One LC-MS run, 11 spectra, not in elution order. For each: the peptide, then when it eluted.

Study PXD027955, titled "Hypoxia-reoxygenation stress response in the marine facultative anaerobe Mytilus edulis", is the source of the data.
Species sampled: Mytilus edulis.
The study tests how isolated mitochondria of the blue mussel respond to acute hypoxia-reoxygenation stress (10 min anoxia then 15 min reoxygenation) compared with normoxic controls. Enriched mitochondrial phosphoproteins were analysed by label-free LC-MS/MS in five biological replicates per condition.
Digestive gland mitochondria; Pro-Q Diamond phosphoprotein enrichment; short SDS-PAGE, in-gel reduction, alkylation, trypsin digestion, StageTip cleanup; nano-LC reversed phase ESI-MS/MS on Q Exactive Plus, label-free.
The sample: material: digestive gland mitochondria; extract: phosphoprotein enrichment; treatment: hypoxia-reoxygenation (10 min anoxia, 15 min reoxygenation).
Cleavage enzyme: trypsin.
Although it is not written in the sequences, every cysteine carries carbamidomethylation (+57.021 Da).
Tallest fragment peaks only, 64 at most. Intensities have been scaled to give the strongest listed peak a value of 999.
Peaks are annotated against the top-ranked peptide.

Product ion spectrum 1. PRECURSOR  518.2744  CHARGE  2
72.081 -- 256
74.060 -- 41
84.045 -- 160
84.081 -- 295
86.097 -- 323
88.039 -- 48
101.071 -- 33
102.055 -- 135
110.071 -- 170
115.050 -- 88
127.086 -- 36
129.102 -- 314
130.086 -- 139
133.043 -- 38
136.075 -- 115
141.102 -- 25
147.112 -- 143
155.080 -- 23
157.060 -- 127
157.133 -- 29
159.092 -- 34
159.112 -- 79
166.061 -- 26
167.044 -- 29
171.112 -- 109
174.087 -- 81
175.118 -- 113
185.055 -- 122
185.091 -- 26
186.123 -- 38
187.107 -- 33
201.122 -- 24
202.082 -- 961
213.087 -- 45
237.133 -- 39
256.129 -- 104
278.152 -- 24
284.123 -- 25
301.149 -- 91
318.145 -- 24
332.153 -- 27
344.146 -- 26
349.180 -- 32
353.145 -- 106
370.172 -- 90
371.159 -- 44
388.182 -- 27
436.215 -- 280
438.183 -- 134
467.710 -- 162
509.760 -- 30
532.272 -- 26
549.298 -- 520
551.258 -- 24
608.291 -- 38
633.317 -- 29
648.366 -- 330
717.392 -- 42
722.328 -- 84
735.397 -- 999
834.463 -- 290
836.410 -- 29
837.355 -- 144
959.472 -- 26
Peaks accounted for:
m/z 175.118: y1 +R
m/z 349.180: y3 +SS
m/z 436.215: y4 +S
m/z 549.298: y5 +L
m/z 648.366: y6 +V
m/z 735.397: y7 +S
m/z 834.463: y8 +V
m/z 202.082: b2 +SN
m/z 301.149: b3 +V
m/z 388.182: b4 +S
m/z 332.153: y3-NH3
m/z 532.272: y5-NH3
m/z 717.392: y7-H2O
m/z 185.055: b2-NH3
m/z 284.123: b3-NH3
m/z 370.172: b4-H2O
m/z 371.159: b4-NH3
m/z 174.087: a2
m/z 509.760: parent-NH3++
m/z 159.112: int. VS-CO
m/z 187.107: int. VS
m/z 201.122: int. LS
m/z 72.081: imm(V)
m/z 86.097: imm(L/I)
Call: SNVSVLSSSR
How sure: very strong, 99%
Lower-ranked matches: none
tR = 34.4 min

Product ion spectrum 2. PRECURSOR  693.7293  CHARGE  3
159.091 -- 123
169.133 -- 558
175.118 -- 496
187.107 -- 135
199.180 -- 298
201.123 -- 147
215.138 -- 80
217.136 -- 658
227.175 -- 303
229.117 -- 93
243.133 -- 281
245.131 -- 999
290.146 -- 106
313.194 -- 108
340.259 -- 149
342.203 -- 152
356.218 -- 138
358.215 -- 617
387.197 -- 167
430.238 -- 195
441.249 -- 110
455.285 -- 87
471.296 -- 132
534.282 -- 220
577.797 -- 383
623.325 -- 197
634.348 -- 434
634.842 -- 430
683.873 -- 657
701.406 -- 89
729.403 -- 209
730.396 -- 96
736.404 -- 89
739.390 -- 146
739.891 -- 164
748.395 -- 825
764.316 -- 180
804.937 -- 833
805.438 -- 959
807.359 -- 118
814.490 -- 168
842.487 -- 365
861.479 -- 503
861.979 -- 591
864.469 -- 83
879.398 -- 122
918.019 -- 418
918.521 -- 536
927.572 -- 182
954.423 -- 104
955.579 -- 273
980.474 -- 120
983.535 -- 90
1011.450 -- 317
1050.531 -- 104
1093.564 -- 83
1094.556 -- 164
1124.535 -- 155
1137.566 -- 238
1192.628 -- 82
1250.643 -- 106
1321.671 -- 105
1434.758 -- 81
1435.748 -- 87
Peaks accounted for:
m/z 175.118: y1 +R
m/z 290.146: y2 +D
m/z 387.197: y3 +P
m/z 441.249: y7++
m/z 534.282: y9++ +GE
m/z 577.797: y10++ +S
m/z 683.873: y12++ +VI
m/z 748.395: y13++ +E
m/z 804.937: y14++ +L
m/z 861.479: y15++ +L
m/z 918.019: y16++ +L
m/z 983.535: y17++ +M
m/z 245.131: b2 +LM
m/z 358.215: b3 +L
m/z 471.296: b4 +L
m/z 623.325: y5-NH3
m/z 736.404: y6-NH3
m/z 864.469: y7-NH3
m/z 1050.531: y9-NH3
m/z 1137.566: y10-NH3
m/z 1250.643: y11-NH3
m/z 739.390: y13-H2O++
m/z 217.136: a2
m/z 199.180: int. LL-CO
m/z 201.123: int. IS
m/z 215.138: int. LE-CO
m/z 227.175: int. LL
m/z 229.117: int. EV
m/z 243.133: int. LE
m/z 340.259: int. LLL
m/z 342.203: int. LEV
m/z 356.218: int. LLE
m/z 455.285: int. LLEV
m/z 739.891: y13-H2O++ M+1
m/z 805.438: y14++ M+1
m/z 861.979: y15++ M+1
m/z 918.521: y16++ M+1
Call: LMLLLEVISGEQLPRPDR
How sure: strong, 90%
Lower-ranked matches: none
tR = 145.1 min

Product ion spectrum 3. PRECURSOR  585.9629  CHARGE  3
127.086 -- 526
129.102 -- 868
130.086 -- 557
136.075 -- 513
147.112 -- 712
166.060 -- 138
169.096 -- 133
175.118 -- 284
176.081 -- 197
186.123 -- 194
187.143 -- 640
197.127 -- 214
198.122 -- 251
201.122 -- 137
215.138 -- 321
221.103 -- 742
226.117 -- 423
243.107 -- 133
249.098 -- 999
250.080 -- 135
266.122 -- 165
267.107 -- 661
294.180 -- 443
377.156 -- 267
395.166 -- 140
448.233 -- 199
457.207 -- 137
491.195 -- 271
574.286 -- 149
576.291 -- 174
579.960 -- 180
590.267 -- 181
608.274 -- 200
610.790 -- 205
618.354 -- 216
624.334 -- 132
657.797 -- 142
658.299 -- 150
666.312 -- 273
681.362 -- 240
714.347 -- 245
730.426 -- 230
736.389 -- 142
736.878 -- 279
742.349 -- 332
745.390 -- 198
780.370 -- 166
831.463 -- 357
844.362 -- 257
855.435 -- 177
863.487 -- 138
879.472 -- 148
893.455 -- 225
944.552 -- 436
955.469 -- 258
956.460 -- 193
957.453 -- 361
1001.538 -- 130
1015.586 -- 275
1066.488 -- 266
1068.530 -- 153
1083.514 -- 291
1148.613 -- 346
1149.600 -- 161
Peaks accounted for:
m/z 147.112: y1 +K
m/z 294.180: y2 +F
m/z 1001.538: y8
m/z 1148.613: y9 +F
m/z 624.334: y10++ +V
m/z 681.362: y11++ +N
m/z 745.390: y12++ +Q
m/z 267.107: b2 +EH
m/z 395.166: b3 +Q
m/z 608.274: b5 +NV
m/z 610.790: b10++
m/z 129.102: y1-H2O
m/z 130.086: y1-NH3
m/z 736.389: y12-H2O++
m/z 736.878: y12-NH3++
m/z 249.098: b2-H2O
m/z 377.156: b3-H2O
m/z 491.195: b4-H2O
m/z 590.267: b5-H2O
m/z 666.312: b11-H2O++
m/z 579.960: parent-H2O+++
Call: EHQNVFDRPPELFK
How sure: very strong, 99%
Lower-ranked matches: none
tR = 78.3 min

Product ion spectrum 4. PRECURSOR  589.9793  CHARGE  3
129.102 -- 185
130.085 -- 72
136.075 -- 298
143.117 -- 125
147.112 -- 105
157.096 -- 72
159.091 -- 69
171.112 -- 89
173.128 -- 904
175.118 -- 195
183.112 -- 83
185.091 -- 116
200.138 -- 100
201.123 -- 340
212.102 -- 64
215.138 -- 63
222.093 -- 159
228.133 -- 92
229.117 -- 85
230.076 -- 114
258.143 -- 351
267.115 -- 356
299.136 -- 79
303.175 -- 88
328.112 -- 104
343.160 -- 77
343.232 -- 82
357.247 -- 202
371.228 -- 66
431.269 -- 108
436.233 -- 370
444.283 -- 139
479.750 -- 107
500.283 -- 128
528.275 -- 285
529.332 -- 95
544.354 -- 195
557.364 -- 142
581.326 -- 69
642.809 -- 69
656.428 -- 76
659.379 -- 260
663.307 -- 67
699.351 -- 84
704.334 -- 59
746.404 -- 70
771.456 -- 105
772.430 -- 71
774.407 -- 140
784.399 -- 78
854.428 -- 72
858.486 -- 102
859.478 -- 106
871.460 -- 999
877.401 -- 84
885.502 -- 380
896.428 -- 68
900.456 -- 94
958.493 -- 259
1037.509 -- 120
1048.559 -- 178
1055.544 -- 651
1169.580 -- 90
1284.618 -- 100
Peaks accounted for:
m/z 175.118: y1 +R
m/z 303.175: y2 +Q
m/z 431.269: y3 +K
m/z 544.354: y4 +I
m/z 659.379: y5 +D
m/z 774.407: y6 +D
m/z 871.460: y7 +P
m/z 436.233: y7++
m/z 958.493: y8 +S
m/z 479.750: y8++
m/z 1055.544: y9 +P
m/z 528.275: y9++
m/z 1169.580: y10 +N
m/z 1284.618: y11 +D
m/z 642.809: y11++
m/z 699.351: y12++ +L
m/z 784.399: y14++ +GL
m/z 201.123: b2 +SL
m/z 258.143: b3 +G
m/z 371.228: b4 +L
m/z 854.428: y7-NH3
m/z 183.112: b2-H2O
m/z 581.326: b6-H2O
m/z 173.128: a2
m/z 343.232: a4
m/z 143.117: int. LG-CO
m/z 157.096: int. PS-CO
m/z 171.112: int. LG
m/z 185.091: int. PS
m/z 212.102: int. NP
m/z 229.117: int. LD
m/z 230.076: int. DN
m/z 299.136: int. NPS
m/z 328.112: int. PDD
m/z 343.160: int. LDN
Call: SLGLLDNPSPDDIKQR
How sure: very strong, 99%
Lower-ranked matches: none
tR = 80.5 min

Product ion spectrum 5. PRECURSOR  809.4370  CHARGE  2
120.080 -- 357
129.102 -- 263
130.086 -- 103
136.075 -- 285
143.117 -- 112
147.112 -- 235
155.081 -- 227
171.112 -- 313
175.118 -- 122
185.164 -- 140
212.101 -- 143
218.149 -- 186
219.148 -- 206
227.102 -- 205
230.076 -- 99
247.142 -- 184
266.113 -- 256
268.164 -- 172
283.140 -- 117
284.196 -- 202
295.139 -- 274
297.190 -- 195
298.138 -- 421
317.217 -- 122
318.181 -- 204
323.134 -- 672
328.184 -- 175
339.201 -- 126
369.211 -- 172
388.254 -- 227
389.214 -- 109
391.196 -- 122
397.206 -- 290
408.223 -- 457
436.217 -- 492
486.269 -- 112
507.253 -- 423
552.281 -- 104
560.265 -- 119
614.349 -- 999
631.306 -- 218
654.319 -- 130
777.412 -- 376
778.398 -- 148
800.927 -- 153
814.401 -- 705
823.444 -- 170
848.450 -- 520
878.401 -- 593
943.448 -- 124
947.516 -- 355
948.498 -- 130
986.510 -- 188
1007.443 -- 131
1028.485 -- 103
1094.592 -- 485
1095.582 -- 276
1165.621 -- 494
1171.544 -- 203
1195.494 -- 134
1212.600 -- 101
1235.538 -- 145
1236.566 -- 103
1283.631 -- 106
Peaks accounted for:
m/z 147.112: y1 +K
m/z 218.149: y2 +A
m/z 317.217: y3 +V
m/z 388.254: y4 +A
m/z 614.349: y6 +PE
m/z 777.412: y7 +Y
m/z 848.450: y8 +A
m/z 947.516: y9 +V
m/z 1094.592: y10 +F
m/z 1165.621: y11 +A
m/z 283.140: b3 +QGP
m/z 129.102: y1-H2O
m/z 130.086: y1-NH3
m/z 266.113: b3-NH3
m/z 323.134: b4-NH3
m/z 436.217: b5-NH3
m/z 507.253: b6-NH3
m/z 654.319: b7-NH3
m/z 823.444: b9-H2O
m/z 986.510: b10-H2O
m/z 1212.600: b12-H2O
m/z 1283.631: b13-H2O
m/z 800.927: parent-NH3++
m/z 143.117: int. GL-CO
m/z 155.081: int. GP
m/z 171.112: int. GL
m/z 212.101: int. GPG
m/z 219.148: int. FV-CO
m/z 227.102: int. PE
m/z 247.142: int. FV
m/z 268.164: int. PGL
m/z 298.138: int. PEA
m/z 318.181: int. AFV
m/z 339.201: int. PGLA
m/z 389.214: int. GLAF
m/z 397.206: int. PEAV
m/z 486.269: int. PGLAF
m/z 120.080: imm(F)
m/z 136.075: imm(Y)
Call: QGPGLAFVAYPEAVAK
How sure: very strong, 99%
Lower-ranked matches: none
tR = 96.8 min

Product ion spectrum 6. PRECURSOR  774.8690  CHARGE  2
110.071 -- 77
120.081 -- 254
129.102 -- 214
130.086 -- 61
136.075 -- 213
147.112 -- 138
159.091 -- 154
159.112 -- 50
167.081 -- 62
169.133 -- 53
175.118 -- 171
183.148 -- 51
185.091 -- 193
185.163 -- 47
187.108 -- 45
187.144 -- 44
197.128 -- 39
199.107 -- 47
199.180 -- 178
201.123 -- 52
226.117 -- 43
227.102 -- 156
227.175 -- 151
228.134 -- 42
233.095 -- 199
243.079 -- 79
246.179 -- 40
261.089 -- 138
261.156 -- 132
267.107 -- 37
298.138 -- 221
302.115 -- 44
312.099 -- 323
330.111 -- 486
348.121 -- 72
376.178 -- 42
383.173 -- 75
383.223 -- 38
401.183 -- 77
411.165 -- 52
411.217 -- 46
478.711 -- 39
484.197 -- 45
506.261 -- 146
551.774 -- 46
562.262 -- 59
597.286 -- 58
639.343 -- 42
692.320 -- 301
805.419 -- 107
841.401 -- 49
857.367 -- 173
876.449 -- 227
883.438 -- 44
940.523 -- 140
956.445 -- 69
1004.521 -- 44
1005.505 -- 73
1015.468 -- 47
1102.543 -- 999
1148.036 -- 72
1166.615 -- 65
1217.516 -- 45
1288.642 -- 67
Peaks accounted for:
m/z 147.112: y1 +K
m/z 246.179: y2 +V
m/z 506.261: y4 +ME
m/z 692.320: y6 +GE
m/z 805.419: y7 +I
m/z 876.449: y8 +A
m/z 1005.505: y9 +E
m/z 1102.543: y10 +P
m/z 551.774: y10++
m/z 1288.642: y12 +SV
m/z 261.089: b2 +EM
m/z 348.121: b3 +S
m/z 129.102: y1-H2O
m/z 130.086: y1-NH3
m/z 243.079: b2-H2O
m/z 330.111: b3-H2O
m/z 233.095: a2
m/z 159.112: int. SV-CO
m/z 169.133: int. VP-CO
m/z 187.108: int. SV
m/z 197.128: int. VP
m/z 199.107: int. PE-CO
m/z 227.102: int. PE
m/z 298.138: int. PEA
m/z 597.286: int. PEAIGE
Call: EMSVPEAIGEMEVK
How sure: very strong, 99%
Lower-ranked matches: none
tR = 104.9 min

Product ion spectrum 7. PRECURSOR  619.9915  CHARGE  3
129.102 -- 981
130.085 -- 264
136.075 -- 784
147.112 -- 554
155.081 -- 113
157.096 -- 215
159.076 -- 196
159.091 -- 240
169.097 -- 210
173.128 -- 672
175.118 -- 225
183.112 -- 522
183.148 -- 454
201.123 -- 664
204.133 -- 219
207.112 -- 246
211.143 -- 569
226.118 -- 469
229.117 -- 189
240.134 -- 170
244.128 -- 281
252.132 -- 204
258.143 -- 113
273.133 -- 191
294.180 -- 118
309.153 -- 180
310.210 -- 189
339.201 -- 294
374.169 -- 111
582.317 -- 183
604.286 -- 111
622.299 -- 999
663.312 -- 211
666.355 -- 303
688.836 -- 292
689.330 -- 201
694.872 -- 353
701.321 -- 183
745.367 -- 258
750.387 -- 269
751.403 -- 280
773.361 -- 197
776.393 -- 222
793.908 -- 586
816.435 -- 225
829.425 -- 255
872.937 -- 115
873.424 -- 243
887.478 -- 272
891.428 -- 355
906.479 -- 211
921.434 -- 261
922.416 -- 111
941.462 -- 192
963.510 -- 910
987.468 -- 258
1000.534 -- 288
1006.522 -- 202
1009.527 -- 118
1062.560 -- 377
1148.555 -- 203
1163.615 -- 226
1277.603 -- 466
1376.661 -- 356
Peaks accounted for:
m/z 147.112: y1 +K
m/z 663.312: y5
m/z 776.393: y6 +I
m/z 891.428: y7 +D
m/z 1148.555: y9 +EK
m/z 1277.603: y10 +E
m/z 1376.661: y11 +V
m/z 688.836: y11++
m/z 745.367: y12++ +L
m/z 793.908: y13++ +P
m/z 829.425: y14++ +A
m/z 872.937: y15++ +S
m/z 201.123: b2 +LS
m/z 129.102: y1-H2O
m/z 130.085: y1-NH3
m/z 258.143: y2-H2O
m/z 183.112: b2-H2O
m/z 173.128: a2
m/z 310.210: int. PLV
Call: LSAPLVEEKDINCLEK
How sure: very strong, 99%
Lower-ranked matches: none
tR = 79.7 min

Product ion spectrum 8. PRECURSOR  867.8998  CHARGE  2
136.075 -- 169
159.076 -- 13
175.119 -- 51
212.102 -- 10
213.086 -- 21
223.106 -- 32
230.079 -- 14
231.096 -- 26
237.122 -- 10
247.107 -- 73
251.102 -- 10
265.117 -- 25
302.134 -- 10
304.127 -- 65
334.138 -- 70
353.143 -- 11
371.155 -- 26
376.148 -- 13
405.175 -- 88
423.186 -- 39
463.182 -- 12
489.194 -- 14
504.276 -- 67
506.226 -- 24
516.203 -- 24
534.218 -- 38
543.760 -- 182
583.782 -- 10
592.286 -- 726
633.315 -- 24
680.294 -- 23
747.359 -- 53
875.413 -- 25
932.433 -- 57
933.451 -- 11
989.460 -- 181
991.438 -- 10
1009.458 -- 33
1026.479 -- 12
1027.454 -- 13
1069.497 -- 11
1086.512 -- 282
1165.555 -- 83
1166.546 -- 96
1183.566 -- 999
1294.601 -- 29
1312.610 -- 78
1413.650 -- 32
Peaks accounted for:
m/z 175.119: y1 +R
m/z 504.276: y4 +SLE
m/z 633.315: y5 +E
m/z 747.359: y6 +N
m/z 875.413: y7 +Q
m/z 932.433: y8 +G
m/z 989.460: y9 +G
m/z 1086.512: y10 +P
m/z 543.760: y10++
m/z 1183.566: y11 +P
m/z 592.286: y11++
m/z 1312.610: y12 +E
m/z 1413.650: y13 +T
m/z 159.076: b2 +AS
m/z 423.186: b4 +YT
m/z 1165.555: y11-H2O
m/z 1166.546: y11-NH3
m/z 1294.601: y12-H2O
m/z 304.127: b3-H2O
m/z 405.175: b4-H2O
m/z 534.218: b5-H2O
m/z 212.102: int. PGG
m/z 213.086: int. TE-H2O
m/z 223.106: int. SY-CO
m/z 231.096: int. TE
m/z 237.122: int. YT-CO
m/z 247.107: int. YT-H2O
m/z 251.102: int. SY
m/z 265.117: int. YT
m/z 136.075: imm(Y)
Call: ASYTEPPGGQNESLER
How sure: very strong, 99%
Lower-ranked matches: none
tR = 50.9 min

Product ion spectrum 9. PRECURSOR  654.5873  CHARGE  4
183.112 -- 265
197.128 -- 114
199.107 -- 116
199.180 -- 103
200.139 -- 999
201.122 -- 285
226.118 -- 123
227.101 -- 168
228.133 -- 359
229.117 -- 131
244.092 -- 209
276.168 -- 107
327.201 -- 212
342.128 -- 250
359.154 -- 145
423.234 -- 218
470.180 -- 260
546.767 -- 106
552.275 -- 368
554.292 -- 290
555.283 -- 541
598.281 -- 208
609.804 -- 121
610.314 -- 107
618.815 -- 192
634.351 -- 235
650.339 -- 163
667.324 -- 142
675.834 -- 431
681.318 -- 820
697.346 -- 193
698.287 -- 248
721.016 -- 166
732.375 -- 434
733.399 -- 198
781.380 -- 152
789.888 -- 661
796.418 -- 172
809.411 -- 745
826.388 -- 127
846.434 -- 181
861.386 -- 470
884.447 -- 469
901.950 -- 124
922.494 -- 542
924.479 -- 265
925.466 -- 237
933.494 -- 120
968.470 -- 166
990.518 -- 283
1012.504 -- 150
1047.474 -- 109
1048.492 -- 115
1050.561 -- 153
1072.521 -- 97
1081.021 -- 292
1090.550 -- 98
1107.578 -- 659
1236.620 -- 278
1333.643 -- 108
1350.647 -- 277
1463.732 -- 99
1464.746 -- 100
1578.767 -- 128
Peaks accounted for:
m/z 276.168: y2 +TR
m/z 423.234: y3 +F
m/z 552.275: y4 +E
m/z 681.318: y5 +E
m/z 809.411: y6 +K
m/z 922.494: y7 +L
m/z 1050.561: y8 +Q
m/z 1107.578: y9 +G
m/z 554.292: y9++
m/z 1236.620: y10 +E
m/z 618.815: y10++
m/z 675.834: y11++ +N
m/z 1463.732: y12 +L
m/z 732.375: y12++
m/z 1578.767: y13 +D
m/z 789.888: y13++
m/z 846.434: y14++ +L
m/z 1081.021: y18++
m/z 721.016: y18+++
m/z 228.133: b2 +NL
m/z 327.201: b3 +V
m/z 796.418: b7
m/z 924.479: b8 +Q
m/z 1090.550: y9-NH3
m/z 609.804: y10-H2O++
m/z 1333.643: y11-NH3
m/z 667.324: y11-NH3++
m/z 781.380: y13-NH3++
m/z 901.950: y15-NH3++
m/z 200.139: a2
m/z 199.107: int. PE-CO
m/z 201.122: int. LD-CO
m/z 227.101: int. PE
m/z 229.117: int. LD
m/z 244.092: int. DQ
m/z 342.128: int. PED
m/z 1464.746: y12 M+1
Call: NLVKPEDQLDLNEGQLKEEFTR
How sure: very strong, 99%
Lower-ranked matches: none
tR = 93.5 min

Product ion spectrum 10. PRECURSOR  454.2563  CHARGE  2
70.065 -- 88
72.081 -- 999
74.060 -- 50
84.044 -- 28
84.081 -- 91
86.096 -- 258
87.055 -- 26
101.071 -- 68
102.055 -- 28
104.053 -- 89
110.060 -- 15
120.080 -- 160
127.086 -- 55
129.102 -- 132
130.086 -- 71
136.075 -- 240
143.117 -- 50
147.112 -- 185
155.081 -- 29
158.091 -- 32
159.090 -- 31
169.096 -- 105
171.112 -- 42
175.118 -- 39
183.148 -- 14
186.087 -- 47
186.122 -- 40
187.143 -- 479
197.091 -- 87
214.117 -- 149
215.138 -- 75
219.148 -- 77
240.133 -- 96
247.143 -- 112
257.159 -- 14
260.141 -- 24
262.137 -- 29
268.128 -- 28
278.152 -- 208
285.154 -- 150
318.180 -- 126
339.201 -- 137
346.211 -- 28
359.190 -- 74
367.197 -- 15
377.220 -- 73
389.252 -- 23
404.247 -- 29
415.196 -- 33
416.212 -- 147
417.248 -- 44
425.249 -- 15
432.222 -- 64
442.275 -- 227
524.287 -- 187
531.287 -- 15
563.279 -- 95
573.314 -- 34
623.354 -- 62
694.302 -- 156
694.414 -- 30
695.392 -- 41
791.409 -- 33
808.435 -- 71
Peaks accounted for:
m/z 147.112: y1 +K
m/z 278.152: y2 +M
m/z 377.220: y3 +V
m/z 524.287: y4 +F
m/z 623.354: y5 +V
m/z 808.435: y7 +NA
m/z 214.117: b2 +VN
m/z 285.154: b3 +A
m/z 531.287: b5 +VF
m/z 129.102: y1-H2O
m/z 130.086: y1-NH3
m/z 260.141: y2-H2O
m/z 791.409: y7-NH3
m/z 197.091: b2-NH3
m/z 268.128: b3-NH3
m/z 367.197: b4-NH3
m/z 186.122: a2
m/z 257.159: a3
m/z 143.117: int. AV-CO
m/z 158.091: int. NA-CO
m/z 171.112: int. AV
m/z 186.087: int. NA
m/z 219.148: int. VF-CO
m/z 247.143: int. VF
m/z 318.180: int. AVF
m/z 346.211: int. VFV
m/z 417.248: int. AVFV
m/z 432.222: int. NAVF
m/z 72.081: imm(V)
m/z 84.081: imm(K-NH3)
m/z 87.055: imm(N)
m/z 104.053: imm(M)
m/z 120.080: imm(F)
Call: VNAVFVMK
How sure: very strong, 99%
Lower-ranked matches: none
tR = 62.8 min

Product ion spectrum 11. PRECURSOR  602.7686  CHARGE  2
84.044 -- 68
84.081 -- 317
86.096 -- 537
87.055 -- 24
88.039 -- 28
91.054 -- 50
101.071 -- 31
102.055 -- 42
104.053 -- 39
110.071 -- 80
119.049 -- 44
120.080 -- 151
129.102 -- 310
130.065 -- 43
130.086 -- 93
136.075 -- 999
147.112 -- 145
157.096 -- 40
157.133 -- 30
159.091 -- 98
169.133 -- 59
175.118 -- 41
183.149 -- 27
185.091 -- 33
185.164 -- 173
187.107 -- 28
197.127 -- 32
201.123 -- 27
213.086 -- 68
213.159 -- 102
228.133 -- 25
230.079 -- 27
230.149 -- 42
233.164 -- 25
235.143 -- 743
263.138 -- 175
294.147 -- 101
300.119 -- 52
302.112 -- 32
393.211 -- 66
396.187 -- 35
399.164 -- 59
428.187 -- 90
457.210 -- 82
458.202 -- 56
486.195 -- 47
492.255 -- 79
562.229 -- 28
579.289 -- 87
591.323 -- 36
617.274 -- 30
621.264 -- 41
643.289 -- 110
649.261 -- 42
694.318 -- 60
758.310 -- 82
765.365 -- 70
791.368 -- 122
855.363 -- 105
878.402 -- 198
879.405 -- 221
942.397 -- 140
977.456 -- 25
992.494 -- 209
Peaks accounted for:
m/z 147.112: y1 +K
m/z 294.147: y2 +M(ox)
m/z 457.210: y3 +Y
m/z 643.289: y4 +W
m/z 758.310: y5 +D
m/z 855.363: y6 +P
m/z 428.187: y6++
m/z 942.397: y7 +S
m/z 263.138: b2 +YV
m/z 129.102: y1-H2O
m/z 130.086: y1-NH3
m/z 230.149: y2-CH4SO
m/z 393.211: y3-CH4SO
m/z 579.289: y4-CH4SO
m/z 694.318: y5-CH4SO
m/z 791.368: y6-CH4SO
m/z 396.187: y6-CH4SO++
m/z 878.402: y7-CH4SO
m/z 235.143: a2
m/z 157.096: int. SP-CO
m/z 185.091: int. SP
m/z 187.107: int. VS
m/z 213.086: int. PD
m/z 300.119: int. SPD
m/z 302.112: int. DW
m/z 399.164: int. PDW
m/z 486.195: int. SPDW
m/z 562.229: int. PDWY
m/z 84.081: imm(K-NH3)
m/z 88.039: imm(D)
m/z 104.053: imm(M)
m/z 136.075: imm(Y)
m/z 159.091: imm(W)
m/z 879.405: y7-CH4SO M+1
Call: YVSPDWYM(ox)K
How sure: very strong, 99%
Lower-ranked matches: none
tR = 69.8 min